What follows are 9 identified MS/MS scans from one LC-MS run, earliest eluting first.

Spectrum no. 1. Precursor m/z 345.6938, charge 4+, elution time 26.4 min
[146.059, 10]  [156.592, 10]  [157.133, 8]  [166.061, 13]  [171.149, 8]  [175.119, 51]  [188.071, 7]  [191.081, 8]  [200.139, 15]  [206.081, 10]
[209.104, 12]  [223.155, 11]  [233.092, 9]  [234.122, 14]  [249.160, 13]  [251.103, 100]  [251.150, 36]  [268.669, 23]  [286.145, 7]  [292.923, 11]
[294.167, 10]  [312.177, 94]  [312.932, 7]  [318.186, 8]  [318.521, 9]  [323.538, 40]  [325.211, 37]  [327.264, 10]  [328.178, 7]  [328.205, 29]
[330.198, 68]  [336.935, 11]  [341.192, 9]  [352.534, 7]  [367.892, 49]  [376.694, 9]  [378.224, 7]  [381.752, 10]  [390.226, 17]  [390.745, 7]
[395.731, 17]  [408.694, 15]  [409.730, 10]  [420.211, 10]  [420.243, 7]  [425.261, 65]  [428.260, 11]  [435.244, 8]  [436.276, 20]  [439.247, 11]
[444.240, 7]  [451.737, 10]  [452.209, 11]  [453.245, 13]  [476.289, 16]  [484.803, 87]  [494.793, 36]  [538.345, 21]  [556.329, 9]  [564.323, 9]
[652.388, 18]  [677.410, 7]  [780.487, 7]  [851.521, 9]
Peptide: DYLHAKNIIHR - firm
Intensity explained: 51% | Residues the ladder does not order: D1-Y2
Peak assignments: 156.592 (y2++) | 175.119 (y1) | 200.139 (int(AK)) | 209.104 (int(HA)) | 223.155 (int(LH-CO)) | 251.103 (a2) | 251.150 (int(LH)) | 294.167 (y2-H2O) | 312.177 (y2) | 318.186 (y5-NH3++) | 330.198 (y8+++) | 341.192 (parent-H2O++++) | 367.892 (y9+++) | 390.745 (y6++) | 425.261 (y3) | 494.793 (y8++) | 538.345 (y4) | 652.388 (y5) | 780.487 (y6) | 851.521 (y7)

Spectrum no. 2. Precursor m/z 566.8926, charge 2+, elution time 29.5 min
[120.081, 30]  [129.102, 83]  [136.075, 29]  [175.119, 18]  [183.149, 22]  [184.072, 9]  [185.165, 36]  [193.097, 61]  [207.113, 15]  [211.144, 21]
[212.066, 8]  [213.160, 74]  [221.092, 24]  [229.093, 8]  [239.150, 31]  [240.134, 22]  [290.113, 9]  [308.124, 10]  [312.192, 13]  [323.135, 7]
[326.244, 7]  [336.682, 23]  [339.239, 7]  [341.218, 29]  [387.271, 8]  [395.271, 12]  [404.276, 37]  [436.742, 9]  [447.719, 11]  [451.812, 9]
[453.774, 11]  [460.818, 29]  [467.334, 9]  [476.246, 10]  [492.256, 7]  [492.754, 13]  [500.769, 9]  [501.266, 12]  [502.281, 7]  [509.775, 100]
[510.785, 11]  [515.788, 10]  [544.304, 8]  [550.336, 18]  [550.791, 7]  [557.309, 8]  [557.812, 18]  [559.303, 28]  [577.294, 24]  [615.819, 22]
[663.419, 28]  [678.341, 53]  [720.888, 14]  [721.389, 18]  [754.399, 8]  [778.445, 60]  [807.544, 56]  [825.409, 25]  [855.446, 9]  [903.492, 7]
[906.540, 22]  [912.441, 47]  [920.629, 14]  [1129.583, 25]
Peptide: IVLPLKKPPK - good
Intensity explained: 26% | From protein: Protein transport protein Sec31A (SEC31A, O94979) | Position in protein: 379-388 | Taxon: Homo sapiens | Residues the ladder does not order: I1-V2, P4-K7, P8-K10
Peak assignments: 129.102 (y1-H2O) | 185.165 (a2) | 213.160 (b2) | 326.244 (b3) | 341.218 (y3) | 404.276 (y7++) | 460.818 (y8++) | 807.544 (y7) | 920.629 (y8)
Looks chimeric with: NNKDLYVLR (2+), giving 175.119 (y1) | 229.093 (b2) | 387.271 (y3) | 550.336 (y4) | 663.419 (y5) | 778.445 (y6) | 906.540 (y7)

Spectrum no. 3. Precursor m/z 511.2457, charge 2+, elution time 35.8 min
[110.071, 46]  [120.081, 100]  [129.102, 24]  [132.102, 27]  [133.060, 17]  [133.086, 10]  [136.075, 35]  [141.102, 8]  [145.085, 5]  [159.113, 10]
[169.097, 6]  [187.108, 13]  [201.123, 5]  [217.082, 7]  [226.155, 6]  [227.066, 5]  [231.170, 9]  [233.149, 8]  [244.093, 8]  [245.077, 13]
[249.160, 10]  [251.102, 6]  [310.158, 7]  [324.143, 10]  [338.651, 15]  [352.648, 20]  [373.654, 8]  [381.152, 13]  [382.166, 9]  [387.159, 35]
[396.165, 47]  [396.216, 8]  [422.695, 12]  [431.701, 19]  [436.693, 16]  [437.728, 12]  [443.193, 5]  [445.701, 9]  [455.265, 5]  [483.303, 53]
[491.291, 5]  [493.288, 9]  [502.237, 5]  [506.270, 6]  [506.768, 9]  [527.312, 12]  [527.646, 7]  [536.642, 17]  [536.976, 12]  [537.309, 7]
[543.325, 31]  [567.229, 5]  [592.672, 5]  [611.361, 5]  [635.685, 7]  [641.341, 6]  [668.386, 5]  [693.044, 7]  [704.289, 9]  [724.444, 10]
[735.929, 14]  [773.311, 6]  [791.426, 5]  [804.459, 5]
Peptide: DQHWHSVL - firm
Intensity explained: 30% | Residues the ladder does not order: D1-Q2
Peak assignments: 110.071 (H immonium) | 132.102 (y1) | 227.066 (b2-NH3) | 231.170 (y2) | 244.093 (b2) | 352.648 (b5++) | 381.152 (b3) | 387.159 (b6-H2O++) | 396.165 (b6++) | 436.693 (b7-H2O++) | 445.701 (b7++) | 455.265 (y4) | 502.237 (parent-H2O++) | 567.229 (b4) | 641.341 (y5) | 704.289 (b5) | 773.311 (b6-H2O)

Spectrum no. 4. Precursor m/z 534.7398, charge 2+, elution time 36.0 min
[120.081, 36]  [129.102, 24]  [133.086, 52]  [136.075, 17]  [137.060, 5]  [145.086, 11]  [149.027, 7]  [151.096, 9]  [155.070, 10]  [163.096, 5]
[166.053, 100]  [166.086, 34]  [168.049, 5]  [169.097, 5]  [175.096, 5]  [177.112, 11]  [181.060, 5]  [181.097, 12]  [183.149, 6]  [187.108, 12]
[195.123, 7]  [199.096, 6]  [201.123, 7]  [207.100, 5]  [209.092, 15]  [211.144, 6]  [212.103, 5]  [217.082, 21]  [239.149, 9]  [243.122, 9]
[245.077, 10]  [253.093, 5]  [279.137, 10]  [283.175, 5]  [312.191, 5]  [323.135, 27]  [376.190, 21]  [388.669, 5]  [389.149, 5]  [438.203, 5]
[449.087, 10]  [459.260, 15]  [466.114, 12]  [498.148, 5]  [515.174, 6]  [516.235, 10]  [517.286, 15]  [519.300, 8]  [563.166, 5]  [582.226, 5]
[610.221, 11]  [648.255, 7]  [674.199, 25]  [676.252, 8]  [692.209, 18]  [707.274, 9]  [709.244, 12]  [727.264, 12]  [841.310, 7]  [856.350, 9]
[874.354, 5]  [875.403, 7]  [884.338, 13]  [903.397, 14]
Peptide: DENNHPPVF - good
Intensity explained: 20% | From protein: Protocadherin-15 (PCDH15, Q96QU1) | Position in protein: 1136-1144 | Taxon: Homo sapiens | Residues the ladder does not order: D1-E2, N3-H5, P7-V8
Peak assignments: 120.081 (F immonium) | 166.086 (y1) | 217.082 (a2) | 245.077 (b2) | 459.260 (y4) | 582.226 (a5) | 610.221 (b5) | 707.274 (b6) | 875.403 (a8) | 903.397 (b8)

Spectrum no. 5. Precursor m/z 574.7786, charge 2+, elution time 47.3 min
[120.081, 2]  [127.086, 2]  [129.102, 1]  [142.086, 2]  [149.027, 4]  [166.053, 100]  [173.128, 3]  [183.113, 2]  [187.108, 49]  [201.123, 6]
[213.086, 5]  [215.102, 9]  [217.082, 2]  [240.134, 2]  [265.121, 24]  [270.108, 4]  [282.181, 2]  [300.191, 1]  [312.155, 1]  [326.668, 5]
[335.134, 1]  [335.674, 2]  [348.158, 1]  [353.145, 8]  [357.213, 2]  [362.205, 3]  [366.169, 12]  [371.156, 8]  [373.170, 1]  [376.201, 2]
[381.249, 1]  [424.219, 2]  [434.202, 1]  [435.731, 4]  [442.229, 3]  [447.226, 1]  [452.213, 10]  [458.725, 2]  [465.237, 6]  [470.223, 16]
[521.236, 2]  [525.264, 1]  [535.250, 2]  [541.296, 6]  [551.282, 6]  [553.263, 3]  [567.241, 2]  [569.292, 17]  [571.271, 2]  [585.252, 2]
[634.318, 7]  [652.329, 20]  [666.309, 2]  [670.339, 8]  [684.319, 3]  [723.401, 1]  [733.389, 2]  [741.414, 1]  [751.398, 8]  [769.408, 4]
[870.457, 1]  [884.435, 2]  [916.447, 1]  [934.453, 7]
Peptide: DVPDGTVVTVM[Oxidation] - firm
Intensity explained: 67% | From protein: Runt-related transcription factor 3 (RUNX3, Q13761) | Position in protein: 100-110 | Taxon: Homo sapiens | Residues the ladder does not order: D1-V2, D4-T6
Peak assignments: 166.053 (y1) | 187.108 (a2) | 201.123 (y2-CH4SO) | 213.086 (int(PD)) | 215.102 (b2) | 265.121 (y2) | 270.108 (int(PDG)) | 282.181 (int(TVV-H2O)) | 300.191 (int(TVV)) | 312.155 (b3) | 348.158 (y3-H2O) | 357.213 (int(GTVV)) | 366.169 (y3) | 371.156 (int(PDGT)) | 373.170 (int(DGTV)) | 447.226 (y4-H2O) | 465.237 (y4) | 470.223 (int(PDGTV)) | 567.241 (b6-H2O) | 569.292 (int(PDGTVV)) | 585.252 (b6) | 666.309 (b7-H2O) | 684.319 (b7) | 870.457 (y9-CH4SO) | 884.435 (b9) | 916.447 (y9-H2O) | 934.453 (y9)

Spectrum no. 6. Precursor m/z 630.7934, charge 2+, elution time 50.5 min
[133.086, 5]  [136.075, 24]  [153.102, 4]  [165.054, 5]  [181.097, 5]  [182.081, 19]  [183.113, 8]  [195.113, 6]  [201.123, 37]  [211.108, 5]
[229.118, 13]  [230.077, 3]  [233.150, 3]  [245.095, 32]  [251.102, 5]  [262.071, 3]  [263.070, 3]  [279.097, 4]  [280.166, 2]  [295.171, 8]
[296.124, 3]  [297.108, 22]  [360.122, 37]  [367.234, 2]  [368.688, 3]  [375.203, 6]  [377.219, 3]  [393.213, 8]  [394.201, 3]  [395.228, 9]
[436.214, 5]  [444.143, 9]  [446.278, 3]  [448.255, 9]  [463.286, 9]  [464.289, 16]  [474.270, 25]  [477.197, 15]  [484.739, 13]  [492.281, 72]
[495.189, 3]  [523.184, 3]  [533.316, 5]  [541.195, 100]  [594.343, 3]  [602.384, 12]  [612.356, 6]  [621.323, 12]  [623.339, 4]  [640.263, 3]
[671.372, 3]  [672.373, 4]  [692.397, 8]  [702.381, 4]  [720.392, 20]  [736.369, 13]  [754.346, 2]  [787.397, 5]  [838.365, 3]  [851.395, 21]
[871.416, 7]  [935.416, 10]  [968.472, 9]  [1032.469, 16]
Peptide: EVPPPTVPM[Oxidation]DY - firm
Intensity explained: 69% | From protein: ATP-citrate synthase (ACLY, P53396) | Position in protein: 815-825 | Taxon: Homo sapiens | Residues the ladder does not order: E1-V2, P5-T6
Peak assignments: 136.075 (Y immonium) | 182.081 (y1) | 195.113 (int(PP)) | 201.123 (a2) | 211.108 (b2-H2O) | 229.118 (b2) | 245.095 (int(PM[Oxidation])) | 263.070 (int(M[Oxidation]D)) | 279.097 (y2-H2O) | 297.108 (y2) | 360.122 (int(PM[Oxidation]D)) | 393.213 (int(PPPT)) | 395.228 (int(PPTV)) | 444.143 (y3) | 477.197 (y4-CH4SO) | 492.281 (int(PPPTV)) | 523.184 (y4-H2O) | 541.195 (y4) | 621.323 (b6) | 640.263 (y5) | 692.397 (a7) | 702.381 (b7-H2O) | 720.392 (b7) | 838.365 (y7) | 871.416 (y8-CH4SO) | 935.416 (y8) | 968.472 (y9-CH4SO) | 1032.469 (y9)

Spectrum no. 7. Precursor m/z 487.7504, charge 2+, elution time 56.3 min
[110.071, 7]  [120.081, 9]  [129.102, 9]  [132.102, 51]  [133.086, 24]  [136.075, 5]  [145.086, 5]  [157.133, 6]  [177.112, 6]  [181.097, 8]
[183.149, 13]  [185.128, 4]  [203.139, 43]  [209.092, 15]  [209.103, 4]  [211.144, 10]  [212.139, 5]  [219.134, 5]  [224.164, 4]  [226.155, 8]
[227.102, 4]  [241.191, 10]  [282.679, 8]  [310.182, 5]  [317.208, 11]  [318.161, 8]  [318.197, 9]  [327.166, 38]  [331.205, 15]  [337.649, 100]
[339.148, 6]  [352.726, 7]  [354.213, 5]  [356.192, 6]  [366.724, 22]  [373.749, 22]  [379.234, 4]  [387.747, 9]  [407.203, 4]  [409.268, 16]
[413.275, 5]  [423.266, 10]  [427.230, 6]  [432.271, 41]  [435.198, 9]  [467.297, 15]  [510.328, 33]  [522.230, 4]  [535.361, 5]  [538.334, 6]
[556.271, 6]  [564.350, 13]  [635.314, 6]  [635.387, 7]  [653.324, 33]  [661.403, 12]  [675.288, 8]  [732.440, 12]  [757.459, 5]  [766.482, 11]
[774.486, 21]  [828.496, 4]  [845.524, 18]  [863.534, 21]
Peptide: [Gln->pyro-Glu]-QPIPEAHSL - firm
Intensity explained: 23% | From protein: Mediator of RNA polymerase II transcription subunit 13-like (MED13L, Q71F56) | Position in protein: 1101-1109 | Taxon: Homo sapiens | Residues the ladder does not order: Q1-P2
Peak assignments: 110.071 (H immonium) | 132.102 (y1) | 181.097 (a2) | 209.092 (b2) | 219.134 (y2) | 318.161 (y6-H2O++) | 327.166 (y6++) | 356.192 (y3) | 427.230 (y4) | 435.198 (int(PEAH)) | 522.230 (int(PEAHS)) | 556.271 (y5) | 635.314 (y6-H2O) | 653.324 (y6)

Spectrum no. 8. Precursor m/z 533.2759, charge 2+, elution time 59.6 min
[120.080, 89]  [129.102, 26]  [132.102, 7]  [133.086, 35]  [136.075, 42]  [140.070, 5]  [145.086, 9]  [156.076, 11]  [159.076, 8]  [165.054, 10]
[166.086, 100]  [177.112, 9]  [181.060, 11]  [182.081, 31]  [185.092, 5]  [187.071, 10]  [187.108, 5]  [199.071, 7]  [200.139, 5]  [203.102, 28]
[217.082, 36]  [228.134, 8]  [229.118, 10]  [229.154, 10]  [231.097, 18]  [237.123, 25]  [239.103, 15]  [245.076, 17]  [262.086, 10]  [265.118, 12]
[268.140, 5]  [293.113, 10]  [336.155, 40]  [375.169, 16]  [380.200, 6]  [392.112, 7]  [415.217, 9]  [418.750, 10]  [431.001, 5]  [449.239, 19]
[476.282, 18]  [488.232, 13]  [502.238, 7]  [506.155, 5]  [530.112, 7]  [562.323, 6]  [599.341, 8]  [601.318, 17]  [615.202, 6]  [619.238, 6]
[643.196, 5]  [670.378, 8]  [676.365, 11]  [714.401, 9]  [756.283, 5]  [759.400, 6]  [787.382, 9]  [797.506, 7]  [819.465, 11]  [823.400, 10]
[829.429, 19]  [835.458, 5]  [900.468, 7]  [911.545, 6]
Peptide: TEKEILDAF - firm
Intensity explained: 36% | From protein: Prosaposin (PSAP, P07602) | Position in protein: 334-342 | Taxon: Homo sapiens | Residues the ladder does not order: T1-E2, K3-E4
Peak assignments: 120.080 (F immonium) | 166.086 (y1) | 203.102 (a2) | 231.097 (b2) | 237.123 (y2) | 415.217 (b7++) | 488.232 (b4) | 601.318 (b5) | 714.401 (b6) | 829.429 (b7) | 835.458 (y7) | 900.468 (b8)

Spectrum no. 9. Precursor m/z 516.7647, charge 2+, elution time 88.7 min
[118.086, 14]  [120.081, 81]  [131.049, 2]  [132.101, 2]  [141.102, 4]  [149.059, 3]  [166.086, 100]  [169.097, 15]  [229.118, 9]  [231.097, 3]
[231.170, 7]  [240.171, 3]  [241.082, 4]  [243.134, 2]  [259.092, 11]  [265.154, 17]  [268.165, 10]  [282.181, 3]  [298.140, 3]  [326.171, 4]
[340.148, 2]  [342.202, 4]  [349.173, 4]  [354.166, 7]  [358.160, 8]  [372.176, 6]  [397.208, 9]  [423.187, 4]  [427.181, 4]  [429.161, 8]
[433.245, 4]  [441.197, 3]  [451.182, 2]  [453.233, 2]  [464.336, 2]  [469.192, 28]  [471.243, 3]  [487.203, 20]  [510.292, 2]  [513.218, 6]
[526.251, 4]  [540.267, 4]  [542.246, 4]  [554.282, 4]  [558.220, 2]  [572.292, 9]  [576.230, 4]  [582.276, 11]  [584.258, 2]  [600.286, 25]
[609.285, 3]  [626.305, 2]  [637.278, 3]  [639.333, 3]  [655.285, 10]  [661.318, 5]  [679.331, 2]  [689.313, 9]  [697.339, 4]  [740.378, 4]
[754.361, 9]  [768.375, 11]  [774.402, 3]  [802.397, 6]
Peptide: EELDLPAVF - firm
Intensity explained: 74% | From protein: Farnesyl pyrophosphate synthase (FDPS, P14324) | Position in protein: 372-380 | Taxon: Homo sapiens | Residues the ladder does not order: none
Peak assignments: 120.081 (F immonium) | 141.102 (int(PA-CO)) | 166.086 (y1) | 169.097 (int(PA)) | 229.118 (int(LD)) | 231.097 (a2) | 241.082 (b2-H2O) | 243.134 (int(EL)) | 259.092 (b2) | 265.154 (y2) | 268.165 (int(PAV)) | 282.181 (int(LPA)) | 326.171 (int(DLP)) | 340.148 (int(ELD-H2O)) | 342.202 (int(LDL)) | 354.166 (b3-H2O) | 358.160 (int(ELD)) | 372.176 (b3) | 397.208 (int(DLPA)) | 433.245 (y4) | 469.192 (b4-H2O) | 471.243 (int(ELDL)) | 487.203 (b4) | 572.292 (a5) | 582.276 (b5-H2O) | 600.286 (b5) | 679.331 (b6-H2O) | 697.339 (b6) | 740.378 (a7) | 768.375 (b7)

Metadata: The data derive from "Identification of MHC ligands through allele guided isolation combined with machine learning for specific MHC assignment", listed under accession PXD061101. Sample origin: Homo sapiens. Note that the peptides were measured with no protease digestion. Fragmentation by HCD; spectra measured on Q Exactive.